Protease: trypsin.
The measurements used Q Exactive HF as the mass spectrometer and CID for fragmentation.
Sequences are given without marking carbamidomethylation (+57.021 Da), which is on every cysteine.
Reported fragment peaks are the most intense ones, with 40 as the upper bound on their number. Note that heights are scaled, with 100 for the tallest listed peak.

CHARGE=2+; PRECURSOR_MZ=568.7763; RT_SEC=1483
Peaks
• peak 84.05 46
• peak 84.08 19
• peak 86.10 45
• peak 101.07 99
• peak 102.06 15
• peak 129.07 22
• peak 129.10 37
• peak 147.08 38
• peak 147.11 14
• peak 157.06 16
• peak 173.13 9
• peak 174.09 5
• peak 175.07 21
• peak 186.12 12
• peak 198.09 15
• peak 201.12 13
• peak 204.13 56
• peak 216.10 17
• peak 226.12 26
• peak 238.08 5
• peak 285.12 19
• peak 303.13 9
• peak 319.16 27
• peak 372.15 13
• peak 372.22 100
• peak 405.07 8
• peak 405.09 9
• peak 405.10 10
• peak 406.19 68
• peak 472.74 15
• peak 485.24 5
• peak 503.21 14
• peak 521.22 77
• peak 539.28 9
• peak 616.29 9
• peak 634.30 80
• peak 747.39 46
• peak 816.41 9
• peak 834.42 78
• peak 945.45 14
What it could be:
  SSQSLLDSDGK | very high
Mods: none; Precursor mass error: +2.1 ppm; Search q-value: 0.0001; Observed mass: 1135.538 Da
Labelled peaks: 84.05 [Q-NH3 immonium], 84.08 [K-NH3 immonium], 86.10 [L/I immonium], 101.07 [Q immonium], 129.10 [y1-H2O], 147.08 [a2], 147.11 [y1], 157.06 [b2-H2O], 173.13 [internal-SL-CO], 175.07 [b2], 186.12 [y2-H2O], 198.09 [internal-SQ-H2O], 201.12 [internal-SL], 204.13 [y2], 216.10 [internal-SQ], 285.12 [b3-H2O], 303.13 [b3], 319.16 [y3], 372.15 [b4-H2O], 406.19 [y4], 472.74 [y9-H2O++], 485.24 [b5-H2O], 503.21 [y5-H2O], 521.22 [y5], 616.29 [y6-H2O], 634.30 [y6], 747.39 [y7], 816.41 [y8-H2O], 834.42 [y8], 945.45 [y9-NH3]